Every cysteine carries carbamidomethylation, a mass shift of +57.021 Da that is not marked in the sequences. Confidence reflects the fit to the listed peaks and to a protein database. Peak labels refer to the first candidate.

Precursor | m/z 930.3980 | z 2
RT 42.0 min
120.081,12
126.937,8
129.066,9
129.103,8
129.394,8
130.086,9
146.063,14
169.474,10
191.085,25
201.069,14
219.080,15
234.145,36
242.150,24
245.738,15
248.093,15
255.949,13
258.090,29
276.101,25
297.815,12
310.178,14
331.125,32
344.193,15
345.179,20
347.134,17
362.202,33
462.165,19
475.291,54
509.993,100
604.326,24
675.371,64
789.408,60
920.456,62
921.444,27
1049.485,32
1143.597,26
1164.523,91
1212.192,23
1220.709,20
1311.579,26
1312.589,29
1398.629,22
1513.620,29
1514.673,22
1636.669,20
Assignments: 234.15 y2, 362.20 y3, 475.29 y4, 604.33 y5, 675.37 y6, 789.41 y7, 920.46 y8, 1049.49 y9, 1164.52 y10, 1311.58 y11, 1398.63 y12, 1513.62 y13, 219.08 b2, 276.10 b3, 347.13 b4, 462.17 b5, 129.10 y1-18, 130.09 y1-17, 344.19 y3-18, 345.18 y3-17, 201.07 b2-18, 258.09 b3-18, 191.09 a2, 129.07 int(GA), 242.15 int(LQ), 331.13 int(SGAD), 120.08 imm(F), 1312.59 y11 M+1
Peptide call: MSGADSFDEMNAELQSK (secure)
Mods: none; Formula: C75H118N20O31S2; Precursor error: +5.4 ppm; Matched intensity: 71%; Taxon: Homo sapiens; Observed mass: 1858.781 Da

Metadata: Species sampled: Homo sapiens. How were the ions fragmented? By HCD.